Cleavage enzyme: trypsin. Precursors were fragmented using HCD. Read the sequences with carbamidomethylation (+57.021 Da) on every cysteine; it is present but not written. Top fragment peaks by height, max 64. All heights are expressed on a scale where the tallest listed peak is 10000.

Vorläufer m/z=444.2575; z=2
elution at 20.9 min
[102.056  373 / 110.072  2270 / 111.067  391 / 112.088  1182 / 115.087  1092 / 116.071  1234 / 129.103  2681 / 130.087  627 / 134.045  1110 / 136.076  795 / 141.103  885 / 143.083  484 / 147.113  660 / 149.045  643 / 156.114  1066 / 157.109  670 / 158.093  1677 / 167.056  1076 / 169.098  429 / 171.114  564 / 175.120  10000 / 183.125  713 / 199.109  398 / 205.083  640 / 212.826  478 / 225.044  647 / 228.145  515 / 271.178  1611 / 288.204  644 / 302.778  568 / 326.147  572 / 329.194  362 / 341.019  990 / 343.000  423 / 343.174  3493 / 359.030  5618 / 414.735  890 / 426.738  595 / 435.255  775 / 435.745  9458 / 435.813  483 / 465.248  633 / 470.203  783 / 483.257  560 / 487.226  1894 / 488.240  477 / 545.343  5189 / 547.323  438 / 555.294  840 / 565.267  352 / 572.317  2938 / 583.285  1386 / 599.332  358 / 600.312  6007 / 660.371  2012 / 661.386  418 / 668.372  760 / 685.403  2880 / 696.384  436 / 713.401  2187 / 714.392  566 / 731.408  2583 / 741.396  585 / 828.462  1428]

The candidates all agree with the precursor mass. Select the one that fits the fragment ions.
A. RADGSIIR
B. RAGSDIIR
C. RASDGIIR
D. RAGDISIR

The answer is A.

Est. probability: 99%
Peak labels: y1+ = 175.120; p-NH3++ = 435.745; b6+ = 600.312; y5+ = 545.343; b3+ = 343.174; a6+ = 572.317; a7+ = 685.403; y7+ = 731.408; b7+ = 713.401; y6+ = 660.371; b5+ = 487.226; y1-NH3+ = 158.093; y2-NH3+ = 271.178; b6-NH3+ = 583.285; imm R-NH3 = 112.088; b5-NH3+ = 470.203; p-H2O++ = 435.255; y1-H2O+ = 157.109; y2+ = 288.204; b3-NH3+ = 326.147; b2+ = 228.145